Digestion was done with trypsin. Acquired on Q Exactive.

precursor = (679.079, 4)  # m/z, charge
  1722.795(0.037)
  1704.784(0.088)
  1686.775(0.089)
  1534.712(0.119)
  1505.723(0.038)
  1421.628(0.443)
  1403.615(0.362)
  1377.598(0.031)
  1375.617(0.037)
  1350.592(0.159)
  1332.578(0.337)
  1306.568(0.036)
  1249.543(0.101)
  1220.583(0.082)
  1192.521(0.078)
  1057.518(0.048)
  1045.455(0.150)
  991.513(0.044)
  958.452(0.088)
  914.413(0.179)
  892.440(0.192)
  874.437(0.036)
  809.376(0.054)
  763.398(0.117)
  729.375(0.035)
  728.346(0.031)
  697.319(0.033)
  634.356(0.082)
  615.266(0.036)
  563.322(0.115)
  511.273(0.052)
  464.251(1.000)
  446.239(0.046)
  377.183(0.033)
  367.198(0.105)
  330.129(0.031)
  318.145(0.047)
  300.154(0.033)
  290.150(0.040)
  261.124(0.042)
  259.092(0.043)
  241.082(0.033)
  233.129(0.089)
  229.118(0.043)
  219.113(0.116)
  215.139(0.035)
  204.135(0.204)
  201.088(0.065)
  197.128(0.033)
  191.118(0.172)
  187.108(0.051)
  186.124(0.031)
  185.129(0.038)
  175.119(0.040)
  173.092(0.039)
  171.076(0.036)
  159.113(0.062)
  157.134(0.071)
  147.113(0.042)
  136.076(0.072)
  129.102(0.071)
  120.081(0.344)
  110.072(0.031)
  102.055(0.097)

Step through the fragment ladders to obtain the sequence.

The neutral mass is 2712.287 Da for the 4+ precursor at m/z 679.079.

The y series is read from the C-terminus and starts from water plus a proton (19.018):
y1 147.113: +128.095 = K
y2 204.135: +57.022 = G
y3 367.198: +163.063 = Y
y4 464.251: +97.053 = P
y5 563.322: +99.071 = V
y6 634.356: +71.034 = A
y7 763.398: +129.042 = E
y8 892.440: +129.042 = E
y9 991.513: +99.073 = V
From the last y ion to the intact peptide (MH+): 1721.78 = unidentified residues

b series, N-terminal end first, starting from the mass of a proton (1.007):
b ion 615.266: +614.259 = unidentified residues
b ion 728.346: +113.080 = L/I
b ion 914.413: +186.067 = a gap that fits W, or A + D, or E + G (order open)
b ion 1045.455: +131.042 = M
b ion 1192.521: +147.066 = F
b ion 1249.543: +57.022 = G
b ion 1350.592: +101.049 = T
b ion 1421.628: +71.036 = A
b ion 1534.712: +113.084 = L/I
b ion 1722.795: +188.083 = a gap that fits S + T (order open)

Reading, N- to C-terminus: {614.259}L{186.067}MFGTAL{188.083}VEEAVPYGK (unresolved stretches are given as masses). L stands for leucine or isoleucine, which have the same mass.

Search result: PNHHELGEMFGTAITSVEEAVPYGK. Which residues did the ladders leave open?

- PNHHE: calculated 614.256, observed 614.259
- GE: calculated 186.064, observed 186.067
- TS: calculated 188.080, observed 188.083
Calculated mass 2712.285 Da; observed 2712.287 Da.

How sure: 99%
Explained peaks: 147.11 = y1 | 204.14 = y2 | 367.20 = y3 | 464.25 = y4 | 563.32 = y5 | 634.36 = y6 | 763.40 = y7 | 892.44 = y8 | 991.51 = y9 | 615.27 = b5 | 728.35 = b6 | 914.41 = b8 | 1045.46 = b9 | 1192.52 = b10 | 1249.54 = b11 | 1350.59 = b12 | 1421.63 = b13 | 1534.71 = b14 | 1722.80 = b16 | 129.10 = y1-H2O | 186.12 = y2-H2O | 187.11 = y2-NH3 | 446.24 = y4-H2O | 874.44 = y8-H2O | 1332.58 = b12-H2O | 1403.62 = b13-H2O | 809.38 = b15-H2O^2 | 1704.78 = b16-H2O | 157.13 = internal AI-CO | 173.09 = internal TA | 185.13 = internal AI | 197.13 = internal VP | 201.09 = internal EA | 215.14 = internal IT | 229.12 = internal VE | 233.13 = internal PY-CO | 241.08 = internal EE-H2O | 259.09 = internal EE | 261.12 = internal PY | 300.15 = internal ELG | 318.15 = internal PYG | 330.13 = internal EEA | 377.18 = internal FGTA | 102.06 = immonium E | 110.07 = immonium H | 120.08 = immonium F | 136.08 = immonium Y